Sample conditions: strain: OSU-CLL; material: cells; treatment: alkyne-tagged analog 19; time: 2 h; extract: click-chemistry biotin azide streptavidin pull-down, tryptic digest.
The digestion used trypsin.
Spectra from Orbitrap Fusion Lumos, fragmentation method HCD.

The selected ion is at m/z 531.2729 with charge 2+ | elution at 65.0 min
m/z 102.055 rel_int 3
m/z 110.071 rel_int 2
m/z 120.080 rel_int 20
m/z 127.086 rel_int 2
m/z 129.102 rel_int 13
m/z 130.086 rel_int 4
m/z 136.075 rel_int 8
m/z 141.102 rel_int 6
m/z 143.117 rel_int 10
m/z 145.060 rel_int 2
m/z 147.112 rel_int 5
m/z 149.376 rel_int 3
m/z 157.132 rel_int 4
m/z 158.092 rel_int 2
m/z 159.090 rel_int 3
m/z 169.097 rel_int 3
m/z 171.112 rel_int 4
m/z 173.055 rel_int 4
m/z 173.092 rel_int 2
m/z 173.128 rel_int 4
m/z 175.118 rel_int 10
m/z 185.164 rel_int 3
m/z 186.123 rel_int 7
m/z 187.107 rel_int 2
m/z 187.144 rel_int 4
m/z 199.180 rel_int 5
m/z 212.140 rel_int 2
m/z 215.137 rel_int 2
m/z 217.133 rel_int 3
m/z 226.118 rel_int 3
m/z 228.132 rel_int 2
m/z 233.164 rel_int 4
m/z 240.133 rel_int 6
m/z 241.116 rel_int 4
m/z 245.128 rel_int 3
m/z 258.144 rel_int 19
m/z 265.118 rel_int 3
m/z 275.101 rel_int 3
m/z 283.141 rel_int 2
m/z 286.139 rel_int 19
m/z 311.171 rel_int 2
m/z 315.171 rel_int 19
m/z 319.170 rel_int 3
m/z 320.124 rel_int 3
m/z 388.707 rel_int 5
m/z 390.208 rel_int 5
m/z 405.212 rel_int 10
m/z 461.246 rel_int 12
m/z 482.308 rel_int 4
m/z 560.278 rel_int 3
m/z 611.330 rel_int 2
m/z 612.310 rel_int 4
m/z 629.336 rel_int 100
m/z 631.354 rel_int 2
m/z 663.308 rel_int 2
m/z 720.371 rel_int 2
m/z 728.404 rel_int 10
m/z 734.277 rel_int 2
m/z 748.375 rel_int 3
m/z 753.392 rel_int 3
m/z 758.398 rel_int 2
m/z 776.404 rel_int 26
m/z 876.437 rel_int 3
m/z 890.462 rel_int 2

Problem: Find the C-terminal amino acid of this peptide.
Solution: Arginine (R).

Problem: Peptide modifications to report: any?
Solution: Yes. What should be reported: deamidation on N1.

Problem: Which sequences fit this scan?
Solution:
1) N[+0.9840]GIFPAAAGSR [almost certain, 98%]

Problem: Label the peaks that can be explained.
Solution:
mz,ion
629.336,y7
776.404,y8
120.080,imm. F
315.171,y7(2+)
286.139,b3
258.144,a3
461.246,y5
175.118,y1
143.117,internal-GI-CO
240.133,internal-PAA
141.102,internal-PA-CO
390.208,y4
388.707,y8(2+)
612.310,y7-NH3
173.055,b2
171.112,internal-GI
245.128,internal-FP
169.097,internal-PA
217.133,internal-FP-CO
319.170,y3
311.171,internal-PAAA
145.060,a2
158.092,y1-NH3
758.398,y8-H2O
611.330,y7-H2O

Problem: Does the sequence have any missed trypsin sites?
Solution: The peptide contains none.

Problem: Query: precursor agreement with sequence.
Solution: Using the theoretical m/z of 531.2724, one obtains an error of +1.0 ppm.